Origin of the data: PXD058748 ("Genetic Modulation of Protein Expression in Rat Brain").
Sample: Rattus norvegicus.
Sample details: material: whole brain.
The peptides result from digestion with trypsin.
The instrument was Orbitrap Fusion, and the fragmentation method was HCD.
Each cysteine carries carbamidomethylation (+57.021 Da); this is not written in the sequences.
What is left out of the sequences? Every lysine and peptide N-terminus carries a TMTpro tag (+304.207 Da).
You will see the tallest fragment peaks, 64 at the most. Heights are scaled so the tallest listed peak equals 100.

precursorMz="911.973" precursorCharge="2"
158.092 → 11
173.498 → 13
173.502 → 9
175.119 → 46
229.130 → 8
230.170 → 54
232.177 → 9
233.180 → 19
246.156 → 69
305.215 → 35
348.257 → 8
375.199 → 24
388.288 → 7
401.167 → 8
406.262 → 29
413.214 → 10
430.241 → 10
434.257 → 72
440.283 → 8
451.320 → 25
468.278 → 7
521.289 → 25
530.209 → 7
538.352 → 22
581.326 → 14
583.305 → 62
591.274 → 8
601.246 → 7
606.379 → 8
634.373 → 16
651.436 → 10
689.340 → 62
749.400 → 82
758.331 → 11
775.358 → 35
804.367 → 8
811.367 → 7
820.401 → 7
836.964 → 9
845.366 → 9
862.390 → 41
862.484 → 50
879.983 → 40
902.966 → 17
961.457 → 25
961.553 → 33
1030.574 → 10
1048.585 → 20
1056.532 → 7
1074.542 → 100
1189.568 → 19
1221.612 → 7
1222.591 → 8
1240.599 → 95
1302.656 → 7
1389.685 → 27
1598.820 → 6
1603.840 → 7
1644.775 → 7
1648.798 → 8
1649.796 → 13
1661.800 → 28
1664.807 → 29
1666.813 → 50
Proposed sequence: ESLDLVSPSSEEAR (99%)
Modified residues: only the fixed ones
Calculated monoisotopic mass: 1821.9281 Da
Share of listed intensity explained: 56%
Bonds covered: 11 of 13
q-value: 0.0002
Order not shown by the fragments: P8-S9, S10-E11
Peak identities:
158.092	y1-NH3
175.119	y1
229.130	y2-NH3
246.156	y2
305.215	tag ion
375.199	y3
401.167	int PSSE
406.262	a1
434.257	b1
521.289	b2
530.209	int PSSEE
591.274	y5
601.246	int PSSEEA
606.379	a3
634.373	b3
749.400	b4
758.331	y7-NH3
775.358	y7
845.366	y8-NH3
862.390	y8
862.484	b5
902.966	p-H2O++
961.457	y9
961.553	b6
1030.574	b7-H2O
1048.585	b7
1056.532	y10-H2O
1074.542	y10
1189.568	y11
1302.656	y12
1389.685	y13
Probably mixed in: YDPPLEDGAMPSAR (2+), giving y4 430.241, b2 583.305, y7 689.340, y8 804.367, y12 1240.599